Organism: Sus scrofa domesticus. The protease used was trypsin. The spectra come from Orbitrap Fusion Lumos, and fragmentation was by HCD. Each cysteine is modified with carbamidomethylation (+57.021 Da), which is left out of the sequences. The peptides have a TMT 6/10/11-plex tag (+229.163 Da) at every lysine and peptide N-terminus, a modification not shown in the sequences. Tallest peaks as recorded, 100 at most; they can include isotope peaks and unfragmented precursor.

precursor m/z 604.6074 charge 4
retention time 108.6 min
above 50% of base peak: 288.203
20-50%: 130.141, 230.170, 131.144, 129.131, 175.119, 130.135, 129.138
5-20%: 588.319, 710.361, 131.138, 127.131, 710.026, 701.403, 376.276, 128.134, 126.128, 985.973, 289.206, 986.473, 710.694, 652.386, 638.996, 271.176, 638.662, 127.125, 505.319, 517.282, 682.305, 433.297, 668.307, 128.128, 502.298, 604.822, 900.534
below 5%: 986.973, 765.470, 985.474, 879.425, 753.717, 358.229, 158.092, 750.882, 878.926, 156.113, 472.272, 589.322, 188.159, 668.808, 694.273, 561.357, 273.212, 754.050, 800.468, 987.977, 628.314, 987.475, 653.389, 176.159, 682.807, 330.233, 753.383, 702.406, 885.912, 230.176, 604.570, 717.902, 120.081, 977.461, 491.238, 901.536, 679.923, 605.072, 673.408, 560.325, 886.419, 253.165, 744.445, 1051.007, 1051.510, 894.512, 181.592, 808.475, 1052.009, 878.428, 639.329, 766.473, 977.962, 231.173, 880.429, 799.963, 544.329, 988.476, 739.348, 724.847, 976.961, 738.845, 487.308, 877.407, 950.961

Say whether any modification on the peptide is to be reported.
Negative.

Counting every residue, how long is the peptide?
The peptide has 16 residues.

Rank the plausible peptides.
  ASEALVQETKPELQGK: firm

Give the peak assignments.
126.13 tag reporter | 127.13 tag reporter | 127.13 tag reporter | 128.13 tag reporter | 128.13 tag reporter | 129.13 tag reporter | 129.14 tag reporter | 130.14 tag reporter | 130.14 tag reporter | 131.14 tag reporter | 131.14 tag reporter | 230.17 whole tag | 231.17 whole tag M+1 | 273.21 a1 | 376.28 y1 | 433.30 y2 | 517.28 b3 | 544.33 y3-NH3 | 560.33 a4 | 561.36 y3 | 588.32 b4 | 589.32 b4 M+1 | 673.41 a5 | 679.92 y8(2+) | 701.40 b5 | 702.41 b5 M+1 | 744.45 y9(2+) | 799.96 y10-NH3(2+) | 800.47 b6 | 808.48 y10(2+) | 900.53 y6 | 901.54 y6 M+1